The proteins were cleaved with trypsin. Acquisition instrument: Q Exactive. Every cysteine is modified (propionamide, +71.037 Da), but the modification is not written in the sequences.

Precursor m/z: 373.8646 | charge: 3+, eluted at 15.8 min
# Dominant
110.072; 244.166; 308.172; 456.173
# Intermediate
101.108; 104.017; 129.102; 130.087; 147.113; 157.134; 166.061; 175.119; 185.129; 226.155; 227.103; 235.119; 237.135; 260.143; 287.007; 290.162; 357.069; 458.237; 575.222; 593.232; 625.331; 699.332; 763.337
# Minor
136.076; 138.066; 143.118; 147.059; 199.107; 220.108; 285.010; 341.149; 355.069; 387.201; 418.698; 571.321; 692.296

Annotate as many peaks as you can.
{"147.113": "y1 +K", "244.166": "y2 +P", "699.332": "y6", "418.698": "y7²⁺ +H", "185.129": "b2 +IA", "129.102": "y1-H2O", "130.087": "y1-NH3", "226.155": "y2-H2O", "157.134": "a2", "308.172": "AVH internal", "456.173": "PEND internal", "101.108": "immonium K", "110.072": "immonium H"}

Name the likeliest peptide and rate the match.
IAVHPENDPK (99%)

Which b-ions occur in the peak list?
b2.

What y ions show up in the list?
y1, y2, y6 and y7.

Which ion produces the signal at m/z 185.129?
Assignment for m/z 185.129: b2, i.e. the first 2 residues (IA), charge 1+.

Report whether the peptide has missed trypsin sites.
No.